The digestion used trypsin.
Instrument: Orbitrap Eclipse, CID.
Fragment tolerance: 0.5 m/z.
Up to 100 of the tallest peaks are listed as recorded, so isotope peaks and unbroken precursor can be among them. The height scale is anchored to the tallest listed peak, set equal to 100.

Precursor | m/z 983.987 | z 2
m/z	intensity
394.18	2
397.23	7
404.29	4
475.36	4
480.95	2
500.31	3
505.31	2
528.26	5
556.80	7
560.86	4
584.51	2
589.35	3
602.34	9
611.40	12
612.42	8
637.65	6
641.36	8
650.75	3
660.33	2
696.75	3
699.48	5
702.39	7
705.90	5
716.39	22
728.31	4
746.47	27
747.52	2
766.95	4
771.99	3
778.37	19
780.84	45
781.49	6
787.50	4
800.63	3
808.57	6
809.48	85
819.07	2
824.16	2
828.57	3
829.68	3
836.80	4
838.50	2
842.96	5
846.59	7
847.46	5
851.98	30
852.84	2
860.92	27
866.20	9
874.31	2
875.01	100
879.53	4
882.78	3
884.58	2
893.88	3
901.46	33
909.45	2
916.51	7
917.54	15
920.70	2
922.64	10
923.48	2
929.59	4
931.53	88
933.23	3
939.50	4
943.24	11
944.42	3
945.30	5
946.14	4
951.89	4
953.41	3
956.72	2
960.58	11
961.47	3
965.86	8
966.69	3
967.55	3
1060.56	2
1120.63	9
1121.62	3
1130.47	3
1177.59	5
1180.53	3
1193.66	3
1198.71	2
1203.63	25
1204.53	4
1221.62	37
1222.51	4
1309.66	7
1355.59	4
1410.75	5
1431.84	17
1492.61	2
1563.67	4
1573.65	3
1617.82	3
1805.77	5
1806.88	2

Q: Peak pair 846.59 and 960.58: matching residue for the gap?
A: The peaks are 113.99 apart, matching asparagine (N) with residue mass 114.04.

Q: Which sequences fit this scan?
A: [+304.2071]-VAHSFNC[+57.0215]TPIEGMLS
ID confidence: 0.99
Alternative assignments: none

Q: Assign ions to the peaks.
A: 404.29 b1, 475.36 b2, 584.51 a3, 602.34 b8-H2O^2+, 611.40 b8^2+, 612.42 b3, 699.48 b4, 716.39 b10^2+, 746.47 y7, 747.52 y7 isotope, 780.84 b11^2+, 809.48 b12^2+, 828.57 b5-H2O, 846.59 b5, 866.20 b13-H2O^2+, 875.01 b13^2+, 922.64 b14-H2O^2+, 931.53 b14^2+, 960.58 b6, 961.47 b6 isotope, 1120.63 b7, 1193.66 a8, 1203.63 b8-H2O, 1221.62 b8, 1222.51 b8 isotope, 1355.59 y12, 1431.84 b10, 1563.67 y14, 1617.82 b12

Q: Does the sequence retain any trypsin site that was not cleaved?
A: There are none.

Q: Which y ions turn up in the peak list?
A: y7, y12 and y14.

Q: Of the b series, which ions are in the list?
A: b1, b2, b3, b4, b5, b6, b7, b8, b10, b11, b12, b13 and b14.